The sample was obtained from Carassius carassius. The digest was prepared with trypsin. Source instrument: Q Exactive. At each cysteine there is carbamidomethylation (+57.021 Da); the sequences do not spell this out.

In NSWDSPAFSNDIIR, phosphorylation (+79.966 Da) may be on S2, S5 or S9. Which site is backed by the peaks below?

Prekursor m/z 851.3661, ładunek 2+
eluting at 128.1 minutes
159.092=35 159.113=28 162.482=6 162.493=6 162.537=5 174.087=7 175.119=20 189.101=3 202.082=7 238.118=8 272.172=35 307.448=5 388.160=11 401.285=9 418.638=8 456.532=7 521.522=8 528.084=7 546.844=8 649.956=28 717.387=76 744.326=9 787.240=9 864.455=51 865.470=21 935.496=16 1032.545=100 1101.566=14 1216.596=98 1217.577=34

The peptide is NSWDS(+79.97)PAFSNDIIR; the site is S5. For b2 at 202.082 and b3 at 388.160, S5 gives a match and placement on S2 gives none. The assignment to S5 agrees with y6 at 717.387, y7 at 864.455 and y9 at 1032.545, while the assignment to S9 does not.

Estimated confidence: firm
Fragment ions: 159.092 = immonium W, 174.087 = a2, 175.119 = y1, 202.082 = b2, 388.160 = b3, 401.285 = y3, 717.387 = y6, 864.455 = y7, 935.496 = y8, 1032.545 = y9, 1101.566 = y10-H3PO4, 1216.596 = y11-H3PO4